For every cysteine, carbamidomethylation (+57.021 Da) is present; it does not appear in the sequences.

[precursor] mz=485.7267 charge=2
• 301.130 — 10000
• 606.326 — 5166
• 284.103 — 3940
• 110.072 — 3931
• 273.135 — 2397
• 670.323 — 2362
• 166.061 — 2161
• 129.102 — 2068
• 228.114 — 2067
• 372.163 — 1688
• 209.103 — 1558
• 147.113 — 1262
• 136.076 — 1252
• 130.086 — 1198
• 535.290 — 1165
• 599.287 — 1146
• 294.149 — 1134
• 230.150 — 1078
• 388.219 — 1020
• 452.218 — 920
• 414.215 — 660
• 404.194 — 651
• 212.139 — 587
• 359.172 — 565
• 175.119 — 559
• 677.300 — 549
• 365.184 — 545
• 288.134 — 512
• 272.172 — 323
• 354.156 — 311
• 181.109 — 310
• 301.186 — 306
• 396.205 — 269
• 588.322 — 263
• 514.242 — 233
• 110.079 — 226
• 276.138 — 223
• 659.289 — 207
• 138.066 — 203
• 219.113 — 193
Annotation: 147.113 (y1+ +K) | 294.149 (y2+ +M(ox)) | 365.184 (y3+ +A) | 452.218 (y4+ +S) | 599.287 (y5+ +F) | 670.323 (y6+ +A) | 404.194 (y7++ +H) | 301.130 (b2+ +YH) | 372.163 (b3+ +A) | 677.300 (b6+ +FSA) | 129.102 (y1-H2O+) | 130.086 (y1-NH3+) | 230.150 (y2-CH4SO+) | 276.138 (y2-H2O+) | 301.186 (y3-CH4SO+) | 388.219 (y4-CH4SO+) | 535.290 (y5-CH4SO+) | 606.326 (y6-CH4SO+) | 354.156 (b3-H2O+) | 659.289 (b6-H2O+) | 273.135 (a2+) | 181.109 (int. HA-CO) | 209.103 (int. HA) | 219.113 (int. AF) | 110.072 (imm. H) | 136.076 (imm. Y)
What it could be:
1. YHAFSAM(ox)K, probability 99%
Modifications: oxidation on M7
Elemental formula: C44H63N11O12S
Calculated mass: 969.4378 Da
Precursor mass error: +1.0 ppm
Order taken from the database: none

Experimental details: The sample analysed here came from Homo sapiens. Fragmentation was done with HCD.